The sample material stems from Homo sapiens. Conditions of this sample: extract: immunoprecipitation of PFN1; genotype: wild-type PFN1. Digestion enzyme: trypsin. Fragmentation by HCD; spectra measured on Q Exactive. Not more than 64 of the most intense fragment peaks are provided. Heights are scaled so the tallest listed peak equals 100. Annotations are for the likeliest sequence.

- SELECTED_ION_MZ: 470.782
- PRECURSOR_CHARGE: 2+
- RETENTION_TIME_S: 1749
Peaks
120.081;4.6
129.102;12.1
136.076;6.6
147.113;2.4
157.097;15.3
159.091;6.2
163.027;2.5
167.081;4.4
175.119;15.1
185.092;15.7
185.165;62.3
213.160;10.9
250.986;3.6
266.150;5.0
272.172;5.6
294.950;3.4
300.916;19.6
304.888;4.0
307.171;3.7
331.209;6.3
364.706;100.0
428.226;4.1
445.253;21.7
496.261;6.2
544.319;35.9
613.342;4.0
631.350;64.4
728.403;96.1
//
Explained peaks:
364.706  y7++
728.403  y7+
631.350  y6+
185.165  a2+
544.319  y5+
445.253  y4+
185.092  internal PS
157.097  internal GV
175.119  y1+
129.102  internal GV-CO
213.160  b2+
331.209  y3+
167.081  internal PS-H2O
428.226  y4-NH3+
613.342  y6-H2O+
307.171  y6-H2O++
Putative IDs:
* LVPSVNGVR (confidence 99%)
Calculated monoisotopic mass: 939.5502 Da
Explained intensity: 87%
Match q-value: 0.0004
Source protein: C-1-tetrahydrofolate synthase, cytoplasmic (MTHFD1, P11586)
Order taken from the database: L1-V2, G7-V8